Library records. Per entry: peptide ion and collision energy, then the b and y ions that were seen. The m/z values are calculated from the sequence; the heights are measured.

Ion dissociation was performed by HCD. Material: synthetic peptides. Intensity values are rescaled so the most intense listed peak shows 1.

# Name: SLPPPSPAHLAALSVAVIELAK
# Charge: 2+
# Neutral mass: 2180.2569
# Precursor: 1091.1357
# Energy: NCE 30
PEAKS
pk 147.113 0.01 y(1)
pk 201.123 0.02 b(2)
pk 218.150 0.02 y(2)
pk 298.176 0.02 b(3)
pk 331.234 0.04 y(3)
pk 395.229 0.01 b(4)
pk 460.277 0.03 y(4)
pk 573.361 0.02 y(5)
pk 755.425 0.01 b(16) 2+
pk 801.983 0.01 y(16) 2+
pk 894.025 0.05 y(18) 2+
pk 929.567 0.01 y(9)
pk 942.551 0.13 y(19) 2+
pk 982.564 0.02 b(20) 2+
pk 991.078 1.00 y(20) 2+
pk 1042.651 0.01 y(10)
pk 1113.688 0.01 y(11)
pk 1184.725 0.02 y(12)
pk 1602.958 0.02 y(16)
pk 1787.043 0.02 y(18)
pk 1884.095 0.01 y(19)

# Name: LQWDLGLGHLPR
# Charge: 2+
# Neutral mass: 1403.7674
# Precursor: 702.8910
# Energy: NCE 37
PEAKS
pk 175.119 0.31 y(1)
pk 242.150 0.68 b(2)
pk 272.172 0.57 y(2)
pk 375.224 0.08 y(7) 2+
pk 385.256 0.20 y(3)
pk 522.315 0.13 y(4)
pk 543.256 0.07 b(4)
pk 579.336 0.45 y(5)
pk 692.420 0.17 y(6)
pk 749.442 1.00 y(7)
pk 862.526 0.79 y(8)
pk 977.553 0.65 y(9)
pk 1163.632 1.00 y(10)

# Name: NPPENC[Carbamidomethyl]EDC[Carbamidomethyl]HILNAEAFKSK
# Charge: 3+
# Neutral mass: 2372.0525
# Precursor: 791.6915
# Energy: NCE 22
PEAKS
pk 212.103 0.26 b(2)
pk 234.145 0.05 y(2)
pk 309.156 0.03 b(3)
pk 362.240 0.02 y(3)
pk 438.198 0.04 b(4)
pk 560.822 0.04 y(10) 2+
pk 627.219 0.06 b(10) 2+
pk 683.761 0.10 b(11) 2+
pk 709.366 0.19 y(12) 2+
pk 740.303 0.07 b(12) 2+
pk 797.325 0.03 b(13) 2+
pk 894.468 0.08 y(8)
pk 911.417 0.05 y(15) 2+
pk 932.883 0.02 b(16) 2+
pk 956.341 0.08 b(8)
pk 968.438 0.09 y(16) 2+
pk 1007.552 0.09 y(9)
pk 1032.959 0.05 y(17) 2+
pk 1070.465 0.06 b(18) 2+
pk 1081.486 1.00 y(18) 2+

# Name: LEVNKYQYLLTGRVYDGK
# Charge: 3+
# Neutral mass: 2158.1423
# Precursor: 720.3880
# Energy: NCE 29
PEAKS
pk 147.113 0.13 y(1)
pk 204.134 1.00 y(2)
pk 243.134 0.83 b(2)
pk 319.161 0.09 y(3)
pk 342.202 0.16 b(3)
pk 438.235 0.06 b(7) 2+
pk 448.235 0.06 y(8) 2+
pk 456.245 0.07 b(4)
pk 482.225 0.06 y(4)
pk 504.777 0.12 y(9) 2+
pk 519.766 0.08 b(8) 2+
pk 561.319 0.07 y(10) 2+
pk 576.308 0.05 b(9) 2+
pk 581.293 0.03 y(5)
pk 584.340 0.07 b(5)
pk 632.850 0.02 b(10) 2+
pk 642.851 0.12 y(11) 2+
pk 683.374 0.07 b(11) 2+
pk 706.880 0.15 y(12) 2+
pk 711.885 0.02 b(12) 2+
pk 737.394 0.02 y(6)
pk 747.404 0.09 b(6)
pk 788.412 0.48 y(13) 2+
pk 789.936 0.04 b(13) 2+
pk 794.416 0.18 y(7)
pk 839.470 0.03 b(14) 2+
pk 852.459 0.27 y(14) 2+
pk 875.462 0.14 b(7)
pk 895.463 0.42 y(8)
pk 909.481 0.54 y(15) 2+
pk 921.001 0.03 b(15) 2+
pk 959.015 0.59 y(16) 2+
pk 978.515 0.67 b(16) 2+
pk 1007.026 0.05 b(17) 2+
pk 1008.547 0.34 y(9)
pk 1023.536 0.16 y(17) 2+
pk 1038.526 0.15 b(8)
pk 1121.631 0.13 y(10)
pk 1151.609 0.07 b(9)
pk 1284.695 0.08 y(11)
pk 1412.753 0.04 y(12)
pk 1575.817 0.03 y(13)

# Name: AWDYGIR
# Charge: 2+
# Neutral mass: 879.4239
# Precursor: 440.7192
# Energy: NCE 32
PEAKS
pk 175.119 0.15 y(1)
pk 258.124 0.20 b(2)
pk 288.203 0.02 y(2)
pk 345.224 0.13 y(3)
pk 373.151 0.04 b(3)
pk 405.201 0.01 y(6) 2+
pk 508.288 0.63 y(4)
pk 623.315 1.00 y(5)
pk 809.394 0.06 y(6)

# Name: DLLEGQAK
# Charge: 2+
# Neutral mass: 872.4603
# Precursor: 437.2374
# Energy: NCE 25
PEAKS
pk 147.113 0.02 y(1)
pk 218.150 0.03 y(2)
pk 229.118 0.48 b(2)
pk 323.182 0.15 y(6) 2+
pk 342.202 0.07 b(3)
pk 346.208 0.01 y(3)
pk 379.724 0.02 y(7) 2+
pk 403.230 0.25 y(4)
pk 471.245 0.02 b(4)
pk 532.273 0.60 y(5)
pk 645.357 1.00 y(6)
pk 727.362 0.01 b(7)